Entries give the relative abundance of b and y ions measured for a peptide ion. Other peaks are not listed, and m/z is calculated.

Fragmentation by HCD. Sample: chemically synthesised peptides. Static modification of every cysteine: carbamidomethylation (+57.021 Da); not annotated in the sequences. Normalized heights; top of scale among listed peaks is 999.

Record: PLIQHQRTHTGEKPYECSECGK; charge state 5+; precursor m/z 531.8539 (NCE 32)
(147.1128,264) y1;
(204.1343,361) y2;
(211.1441,535) b2;
(324.2282,94) b3;
(364.1649,651) y3;
(370.6387,210) y6++;
(371.2088,116) b9+++;
(404.8914,133) b10+++;
(423.8985,93) b11+++;
(452.2867,82) b4;
(466.9128,117) b12+++;
(487.7802,66) b8++;
(493.2075,267) y4;
(509.6111,118) b13+++;
(556.3096,248) b9++;
(565.2181,219) y9++;
(580.2396,999) y5;
(629.2656,100) y10++;
(639.3306,207) b16+++;
(689.6388,324) y17+++;
(699.8655,162) b12++;
(721.6849,141) b18+++;
(722.2976,297) y12++;
(735.3251,447) y18+++;
(740.2702,842) y6;
(772.8214,275) y13++;
(778.0113,173) y19+++;
(869.3128,252) y7;
(1032.3761,81) y8;
(1129.4288,305) y9

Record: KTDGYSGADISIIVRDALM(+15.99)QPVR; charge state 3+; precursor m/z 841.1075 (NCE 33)
(175.1190,593) y1;
(186.1237,35) y3++;
(230.1499,221) b2;
(345.1768,476) b3;
(371.2401,144) y3;
(402.1983,66) b4;
(499.2987,89) y4;
(548.2513,47) b11++;
(565.2617,221) b5;
(652.2937,97) b6;
(657.3715,39) y11++;
(757.4296,129) y13++;
(780.3522,54) b8;
(813.9716,586) y14++;
(830.4553,221) y7;
(846.4336,112) b16++;
(871.4851,153) y15++;
(895.3792,174) b9;
(907.0037,201) y16++;
(935.5144,600) y17++;
(938.4942,109) b18++;
(945.4822,65) y8;
(979.0304,999) y18++;
(1060.5620,302) y19++;
(1076.0411,88) b20++;
(1089.0728,802) y20++;
(1146.5863,883) y21++;
(1197.1101,865) y22++;
(1208.5793,55) b12

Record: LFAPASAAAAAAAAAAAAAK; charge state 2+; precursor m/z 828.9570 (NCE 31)
(147.1128,59) y1;
(218.1499,58) y2;
(261.1598,682) b2;
(289.1870,109) y3;
(332.1969,270) b3;
(360.2242,92) y4;
(429.2456,63) y11++;
(429.2496,63) b4;
(431.2613,103) y5;
(500.2827,59) y13++;
(500.2867,59) b5;
(502.2984,130) y6;
(573.3355,157) y7;
(587.3188,53) b6;
(644.3726,341) y8;
(658.3559,95) b7;
(663.3622,999) y17++;
(698.8808,305) y18++;
(715.4097,453) y9;
(729.3930,92) b8;
(786.4468,581) y10;
(800.4301,68) b9;
(857.4839,679) y11;
(871.4672,30) b10;
(928.5211,713) y12;
(942.5043,31) b11;
(999.5582,587) y13;
(1070.5953,280) y14;
(1157.6273,330) y15;
(1228.6644,127) y16;
(1325.7172,372) y17;
(1396.7543,82) y18

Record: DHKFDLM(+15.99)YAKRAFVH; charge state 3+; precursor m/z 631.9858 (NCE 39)
(156.0768,999) y1;
(253.0931,812) b2;
(255.1452,85) y2;
(322.1454,7) b5++;
(379.2270,3) y6++;
(381.1881,52) b3;
(402.2136,15) y3;
(414.7456,14) y7++;
(473.2507,18) y4;
(496.2773,20) y8++;
(528.2565,54) b4;
(569.7949,10) y9++;
(626.3370,10) y10++;
(629.3518,39) y5;
(643.2834,20) b5;
(756.3675,9) b6;
(757.4468,53) y6;
(821.4321,20) y13++;
(828.4839,84) y7;
(991.5472,97) y8;
(1138.5826,6) y9

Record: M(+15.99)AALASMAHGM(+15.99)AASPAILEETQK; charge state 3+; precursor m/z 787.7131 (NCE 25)
(147.1128,70) y1;
(219.0798,999) b2;
(275.1714,41) y2;
(290.1169,750) b3;
(376.2191,78) y3;
(403.2010,264) b4;
(474.2381,82) b5;
(505.2617,72) y4;
(514.7848,308) y9++;
(552.7354,43) b11++;
(561.2701,51) b6;
(588.2540,120) b12++;
(623.7725,135) b13++;
(634.3043,127) y5;
(667.2885,76) b14++;
(747.3883,185) y6;
(799.8958,77) y15++;
(835.4143,71) y16++;
(860.4724,93) y7;
(900.9346,86) y17++;
(931.5095,70) y8;
(944.4506,383) y18++;
(979.9692,774) y19++;
(1028.5623,276) y9;
(1036.5112,685) y20++;
(1072.0298,520) y21++;
(1107.5483,73) y22++;
(1115.5942,142) y10;
(1186.6313,57) y11;
(1246.5377,51) b13;
(1333.5697,56) b14

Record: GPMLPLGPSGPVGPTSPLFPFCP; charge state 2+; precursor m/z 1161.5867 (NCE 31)
(116.0706,45) y1;
(155.0815,97) b2;
(276.1013,999) y2;
(286.1220,336) b3;
(399.2061,177) b4;
(423.1697,87) y3;
(496.2588,84) b5;
(520.2224,974) y4;
(609.3429,138) b6;
(666.3643,136) b7;
(667.2908,197) y5;
(850.4492,48) b9;
(907.4706,87) b10;
(1004.5234,28) b11;
(1103.5918,239) b12;
(1160.6133,114) b13;
(1162.5602,9) y10;
(1219.5817,13) y11;
(1257.6660,62) b14;
(1358.7137,44) b15;
(1445.7457,71) b16;
(1542.7985,12) b17;
(1655.8826,42) b18;
(1802.9509,103) b19

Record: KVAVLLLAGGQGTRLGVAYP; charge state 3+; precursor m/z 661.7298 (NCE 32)
(116.0706,999) y1;
(228.1707,23) b2;
(279.1339,179) y2;
(299.2078,26) b3;
(312.7258,4) b6++;
(369.2678,13) b7++;
(398.2762,70) b4;
(404.7864,12) b8++;
(511.3603,86) b5;
(624.4443,135) b6;
(682.9222,36) b14++;
(737.5284,99) b7;
(739.4643,22) b15++;
(767.9750,139) b16++;
(808.5655,65) b8;
(817.5092,137) b17++;
(853.0278,213) b18++;
(865.5870,15) b9;
(876.4938,7) y8;
(922.6084,10) b10;
(933.5153,21) y9;
(934.5594,32) b19++;
(1050.6670,7) b11;
(1061.5739,27) y10;
(1175.6167,6) y12

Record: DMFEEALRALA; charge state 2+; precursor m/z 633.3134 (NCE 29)
(203.1390,192) y2;
(247.0747,999) b2;
(274.1761,57) y3;
(394.1431,353) b3;
(430.2773,445) y4;
(436.7455,12) y8++;
(496.7289,769) b8++;
(510.2797,176) y9++;
(523.1857,131) b4;
(532.2475,179) b9++;
(543.3613,408) y5;
(588.7896,10) b10++;
(614.3984,638) y6;
(652.2283,73) b5;
(723.2654,104) b6;
(743.4410,992) y7;
(836.3495,22) b7;
(872.4836,939) y8;
(992.4506,217) b8;
(1019.5520,576) y9;
(1063.4877,666) b9;
(1176.5718,25) b10

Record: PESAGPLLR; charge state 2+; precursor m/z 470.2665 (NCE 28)
(175.1190,79) y1;
(227.1026,489) b2;
(249.6736,22) y4++;
(288.2030,34) y2;
(314.1347,108) b3;
(357.2189,50) y7++;
(385.1718,22) b4;
(442.1932,25) b5;
(498.3398,105) y4;
(555.3613,227) y5;
(626.3984,154) y6;
(713.4304,999) y7;
(842.4730,387) y8

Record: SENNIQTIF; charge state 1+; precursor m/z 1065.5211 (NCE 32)
(166.0863,52) y1;
(217.0819,274) b2;
(279.1703,70) y2;
(331.1248,253) b3;
(380.2180,7) y3;
(445.1678,999) b4;
(508.2766,44) y4;
(558.2518,905) b5;
(686.3104,32) b6;
(787.3581,52) b7;
(900.4421,7) b8

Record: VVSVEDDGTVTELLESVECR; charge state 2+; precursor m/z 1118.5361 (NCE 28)
(175.1190,154) y1;
(199.1441,216) b2;
(286.1761,164) b3;
(335.1496,224) y2;
(464.1922,393) y3;
(514.2871,57) b5;
(563.2606,198) y4;
(629.3141,59) b6;
(650.2927,663) y5;
(744.3410,147) b7;
(779.3352,486) y6;
(892.4193,503) y7;
(902.4102,70) b9;
(1001.4786,58) b10;
(1005.5034,418) y8;
(1019.4677,48) y18++;
(1134.5459,275) y9;
(1235.5936,999) y10;
(1334.6620,296) y11;
(1435.7097,77) y12;
(1492.7312,230) y13;
(1607.7582,137) y14

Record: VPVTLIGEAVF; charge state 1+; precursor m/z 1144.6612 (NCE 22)
(166.0863,1) y1;
(197.1284,6) b2;
(265.1547,1) y2;
(296.1969,7) b3;
(336.1918,1) y3;
(397.2445,17) b4;
(465.2344,2) y4;
(510.3286,125) b5;
(522.2559,3) y5;
(623.4127,389) b6;
(635.3399,58) y6;
(680.4341,92) b7;
(748.4240,34) y7;
(809.4767,292) b8;
(849.4716,38) y8;
(880.5139,791) b9;
(948.5400,3) y9;
(979.5823,999) b10;
(1045.5928,11) y10